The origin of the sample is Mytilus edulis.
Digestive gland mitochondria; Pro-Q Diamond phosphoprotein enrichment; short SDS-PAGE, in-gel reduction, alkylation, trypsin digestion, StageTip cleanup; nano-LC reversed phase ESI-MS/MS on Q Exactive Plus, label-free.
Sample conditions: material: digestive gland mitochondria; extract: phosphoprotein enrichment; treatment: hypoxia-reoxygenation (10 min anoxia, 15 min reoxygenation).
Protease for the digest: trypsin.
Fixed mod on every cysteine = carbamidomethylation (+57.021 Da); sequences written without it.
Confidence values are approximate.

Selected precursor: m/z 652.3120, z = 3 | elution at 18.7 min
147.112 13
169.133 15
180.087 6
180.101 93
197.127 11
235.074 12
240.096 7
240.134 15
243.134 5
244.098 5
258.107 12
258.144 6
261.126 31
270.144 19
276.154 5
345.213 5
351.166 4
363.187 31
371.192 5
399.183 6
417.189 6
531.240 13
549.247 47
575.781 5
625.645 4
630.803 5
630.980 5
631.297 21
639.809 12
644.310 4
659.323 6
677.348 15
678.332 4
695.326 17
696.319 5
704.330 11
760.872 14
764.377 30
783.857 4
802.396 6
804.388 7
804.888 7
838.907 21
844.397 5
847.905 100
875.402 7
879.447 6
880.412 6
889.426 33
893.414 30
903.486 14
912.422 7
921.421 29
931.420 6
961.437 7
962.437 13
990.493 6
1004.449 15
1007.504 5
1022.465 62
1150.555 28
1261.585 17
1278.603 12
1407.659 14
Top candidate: IM(ox)SSLEQKEESKGESEK - very high
Modifications: oxidation on M2; Formula: C79H135N21O34S; Theoretical neutral mass: 1953.9201 Da; Error: -3.0 ppm; Explained intensity: 70%; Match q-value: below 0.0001; From protein: 14-3-3 protein epsilon (MEDL_53474, A0A8S3UF93); Measured neutral mass: 1953.914 Da; Stretches of unproven order: E6-Q7, G13-E14
Peak labels:
147.112 13 y1
169.133 15 ?
180.087 6 ?
180.101 93 ?
197.127 11 b2-64
235.074 12 int. M(ox)S
240.096 7 int. EQ-18
240.134 15 ?
243.134 5 int. LE
244.098 5 ?
258.107 12 int. EQ
258.144 6 y2-18
261.126 31 b2
270.144 19 ?
276.154 5 y2
345.213 5 ?
351.166 4 ?
363.187 31 y3
371.192 5 b4-64
399.183 6 ?
417.189 6 ?
531.240 13 y5-18
549.247 47 y5
575.781 5 y10(2+)
625.645 4 ?
630.803 5 ?
630.980 5 precursor-64(3+)
631.297 21 y11-17(2+)
639.809 12 ?
644.310 4 ?
659.323 6 y6-18
677.348 15 y6
678.332 4 ?
695.326 17 b12-17(2+)
696.319 5 ?
704.330 11 y12(2+)
760.872 14 y13(2+)
764.377 30 y7
783.857 4 ?
802.396 6 ?
804.388 7 y14(2+)
804.888 7 y14(2+)+i
838.907 21 y15-18(2+)
844.397 5 ?
847.905 100 y15(2+)
875.402 7 y8-18
879.447 6 ?
880.412 6 ?
889.426 33 y16-64(2+)
893.414 30 y8
903.486 14 ?
912.422 7 y16-18(2+)
921.421 29 y16(2+)
931.420 6 ?
961.437 7 ?
962.437 13 ?
990.493 6 ?
1004.449 15 y9-18
1007.504 5 ?
1022.465 62 y9
1150.555 28 y10
1261.585 17 ?
1278.603 12 b11
1407.659 14 y12